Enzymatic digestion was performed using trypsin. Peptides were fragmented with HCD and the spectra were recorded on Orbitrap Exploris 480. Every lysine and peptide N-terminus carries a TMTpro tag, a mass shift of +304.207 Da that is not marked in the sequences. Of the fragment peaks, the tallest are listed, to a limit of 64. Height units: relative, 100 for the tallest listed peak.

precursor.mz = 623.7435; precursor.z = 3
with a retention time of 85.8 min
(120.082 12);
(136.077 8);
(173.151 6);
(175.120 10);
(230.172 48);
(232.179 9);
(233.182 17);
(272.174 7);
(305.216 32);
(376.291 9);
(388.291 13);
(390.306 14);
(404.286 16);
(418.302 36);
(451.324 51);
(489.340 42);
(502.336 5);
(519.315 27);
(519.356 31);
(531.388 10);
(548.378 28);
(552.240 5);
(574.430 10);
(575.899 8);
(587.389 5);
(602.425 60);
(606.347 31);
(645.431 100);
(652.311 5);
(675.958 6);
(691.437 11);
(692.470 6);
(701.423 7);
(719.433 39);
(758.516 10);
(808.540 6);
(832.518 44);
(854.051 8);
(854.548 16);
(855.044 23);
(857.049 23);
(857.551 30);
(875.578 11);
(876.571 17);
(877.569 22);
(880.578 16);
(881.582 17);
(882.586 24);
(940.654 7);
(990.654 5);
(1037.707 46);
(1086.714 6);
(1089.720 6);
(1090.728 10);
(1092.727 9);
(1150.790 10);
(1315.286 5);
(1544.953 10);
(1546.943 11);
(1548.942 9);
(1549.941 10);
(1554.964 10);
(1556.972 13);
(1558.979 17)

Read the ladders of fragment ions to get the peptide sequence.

The uncharged mass of the precursor at m/z 623.7435 (3+) is 1868.209 Da.

y-ion ladder, read starting at the C-terminus, from H2O plus a proton (19.018):
y1 451.324: +432.306 = K(+304.21)
y3 940.654: +489.330 = possibly G + K(+304.21) (order not shown)
y4 1037.707: +97.053 = P
y5 1150.790: +113.083 = L/I
Step from the last y ion to MH+: 718.43 = an unassigned stretch

b ladder, starting at 1.007 for a proton, read from the N-terminus:
b1 404.286: +403.279 = V with the terminal +304.21
b2 519.315: +115.029 = D
b3 606.347: +87.032 = S
b4 719.433: +113.086 = L/I
b5 832.518: +113.085 = L/I

From these steps alone: VDSLLP<gap 489.330>K. Leu and Ile weigh the same, so both are written L.

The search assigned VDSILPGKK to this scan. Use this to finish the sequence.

GK(+304.21) weighs 489.324, for the gap of 489.330.
The whole peptide comes to 1868.192 Da, against 1868.209 measured.

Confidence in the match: 99%
Fragment matches: y1+ (451.324); y3+ (940.654); y4+ (1037.707); y4++ (519.356); y5+ (1150.790); y5++ (575.899); y7++ (675.958); b1+ (404.286); b2+ (519.315); b3+ (606.347); b4+ (719.433); b5+ (832.518); b4-H2O+ (701.423); a1+ (376.291); a4+ (691.437); internal PGK (587.389); intact tag (305.216)